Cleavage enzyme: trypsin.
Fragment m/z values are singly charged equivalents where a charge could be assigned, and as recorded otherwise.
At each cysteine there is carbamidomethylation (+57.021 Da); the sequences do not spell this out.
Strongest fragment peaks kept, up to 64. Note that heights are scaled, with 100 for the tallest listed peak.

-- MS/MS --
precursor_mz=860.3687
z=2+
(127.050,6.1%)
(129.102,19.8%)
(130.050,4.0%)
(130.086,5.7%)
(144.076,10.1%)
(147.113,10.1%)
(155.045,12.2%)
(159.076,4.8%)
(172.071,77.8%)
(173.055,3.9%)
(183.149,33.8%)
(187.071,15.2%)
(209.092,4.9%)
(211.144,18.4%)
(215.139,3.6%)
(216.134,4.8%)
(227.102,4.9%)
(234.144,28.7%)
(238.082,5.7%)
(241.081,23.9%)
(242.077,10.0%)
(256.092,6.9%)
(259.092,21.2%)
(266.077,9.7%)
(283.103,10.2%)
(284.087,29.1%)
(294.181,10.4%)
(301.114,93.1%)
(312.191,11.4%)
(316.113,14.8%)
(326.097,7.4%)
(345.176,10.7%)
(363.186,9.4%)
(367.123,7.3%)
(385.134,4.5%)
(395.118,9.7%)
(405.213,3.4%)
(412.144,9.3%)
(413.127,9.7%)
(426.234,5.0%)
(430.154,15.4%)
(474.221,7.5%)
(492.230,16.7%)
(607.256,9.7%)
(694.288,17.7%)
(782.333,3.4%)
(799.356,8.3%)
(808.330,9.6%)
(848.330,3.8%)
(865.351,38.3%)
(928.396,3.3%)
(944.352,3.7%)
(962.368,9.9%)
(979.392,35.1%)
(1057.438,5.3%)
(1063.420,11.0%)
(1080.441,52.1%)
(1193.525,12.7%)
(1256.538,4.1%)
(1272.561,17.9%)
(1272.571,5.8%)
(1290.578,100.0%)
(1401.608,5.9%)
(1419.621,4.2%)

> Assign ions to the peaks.
y1+ +K 147.11, y2+ +S 234.14, y3+ +E 363.19, y4+ +E 492.23, y5+ +D 607.26, y6+ +S 694.29, y7+ +N 808.33, y8+ +G 865.35, y9+ +N 979.39, y10+ +T 1080.44, y11+ +L 1193.53, y12+ +P 1290.58, y13+ +E 1419.62, b2+ +NG 172.07, b3+ +E 301.11, b4+ +E 430.15, y1-H2O+ 129.10, y1-NH3+ 130.09, y2-H2O+ 216.13, y3-H2O+ 345.18, y4-H2O+ 474.22, y8-NH3+ 848.33, y9-NH3+ 962.37, y10-NH3+ 1063.42, y12-H2O+ 1272.57, y13-H2O+ 1401.61, b2-NH3+ 155.05, b3-H2O+ 283.10, b3-NH3+ 284.09, b4-H2O+ 412.14, b4-NH3+ 413.13, a2+ 144.08, int GE-CO 159.08, int PL-CO 183.15, int GE 187.07, int EP-H2O 209.09, int PL 211.14, int LT 215.14, int EP 227.10, int EE-H2O 241.08, int EE 259.09, int PLT-H2O 294.18, int PLT 312.19, int GEE 316.11, int PLTN 426.23

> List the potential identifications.
NGEEPLTNGNSDEESK (prob. 99%)